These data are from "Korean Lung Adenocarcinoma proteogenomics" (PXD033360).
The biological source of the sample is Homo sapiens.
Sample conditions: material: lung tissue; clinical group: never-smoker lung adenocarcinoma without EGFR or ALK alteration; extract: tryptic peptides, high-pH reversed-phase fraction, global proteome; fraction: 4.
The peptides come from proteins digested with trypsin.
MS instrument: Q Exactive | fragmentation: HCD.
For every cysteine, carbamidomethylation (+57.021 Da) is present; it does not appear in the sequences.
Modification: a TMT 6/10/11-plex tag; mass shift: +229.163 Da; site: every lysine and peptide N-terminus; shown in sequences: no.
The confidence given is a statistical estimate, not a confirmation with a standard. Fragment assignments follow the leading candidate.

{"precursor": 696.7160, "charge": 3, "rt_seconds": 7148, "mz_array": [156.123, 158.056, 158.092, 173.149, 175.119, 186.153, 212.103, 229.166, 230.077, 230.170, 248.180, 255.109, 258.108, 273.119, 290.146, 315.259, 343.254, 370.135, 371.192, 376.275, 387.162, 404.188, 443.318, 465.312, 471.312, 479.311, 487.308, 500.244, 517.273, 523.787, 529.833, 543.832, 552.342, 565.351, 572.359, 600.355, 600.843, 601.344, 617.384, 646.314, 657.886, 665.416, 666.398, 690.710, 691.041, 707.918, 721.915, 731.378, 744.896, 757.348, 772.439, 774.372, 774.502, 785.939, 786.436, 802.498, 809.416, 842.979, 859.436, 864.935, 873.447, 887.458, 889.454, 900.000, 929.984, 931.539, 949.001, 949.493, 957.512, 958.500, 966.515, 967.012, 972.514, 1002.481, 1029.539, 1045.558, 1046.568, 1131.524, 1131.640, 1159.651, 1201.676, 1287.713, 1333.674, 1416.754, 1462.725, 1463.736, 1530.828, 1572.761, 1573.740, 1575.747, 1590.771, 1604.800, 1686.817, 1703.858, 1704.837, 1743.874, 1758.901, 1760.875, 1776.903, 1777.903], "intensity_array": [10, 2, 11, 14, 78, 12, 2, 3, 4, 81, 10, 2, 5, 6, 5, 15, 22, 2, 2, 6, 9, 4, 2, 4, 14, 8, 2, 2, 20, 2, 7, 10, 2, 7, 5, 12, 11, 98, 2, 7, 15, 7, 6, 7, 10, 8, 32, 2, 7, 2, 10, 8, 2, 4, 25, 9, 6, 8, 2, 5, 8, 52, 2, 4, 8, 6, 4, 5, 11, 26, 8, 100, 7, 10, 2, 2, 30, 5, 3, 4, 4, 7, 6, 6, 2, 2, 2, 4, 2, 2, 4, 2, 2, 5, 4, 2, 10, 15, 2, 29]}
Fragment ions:
175.119,y1
290.146,y2
404.188,y3
517.273,y4
646.314,y5
774.372,y6
887.458,y7
1002.481,y8
1131.524,y9
744.896,y10^2+
809.416,y11^2+
873.447,y12^2+
343.254,b1
471.312,b2
600.355,b3
479.311,b4^2+
543.832,b5^2+
1201.676,b6
601.344,b6^2+
657.886,b7^2+
721.915,b8^2+
786.436,b9^2+
842.979,b10^2+
900.000,b11^2+
957.512,b12^2+
158.092,y1-17
273.119,y2-17
387.162,y3-17
500.244,y4-17
757.348,y6-17
864.935,y12-17^2+
949.001,b12-17^2+
315.259,a1
443.318,a2
572.359,a3
690.710,p-18^3+
691.041,p-17^3+
230.077,int(ND)
258.108,int(QE)
371.192,int(LQE)
487.308,int(EK)
731.378,int(EKED)
230.170,cleaved tag
Peptide candidates:
1. LQEKEDLQELNDR (0.99)
PTMs: only the fixed ones
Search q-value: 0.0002
Protein match: Prelamin-A/C (LMNA, P02545)
Protein positions: 29-41
Measured neutral mass: 2087.126 Da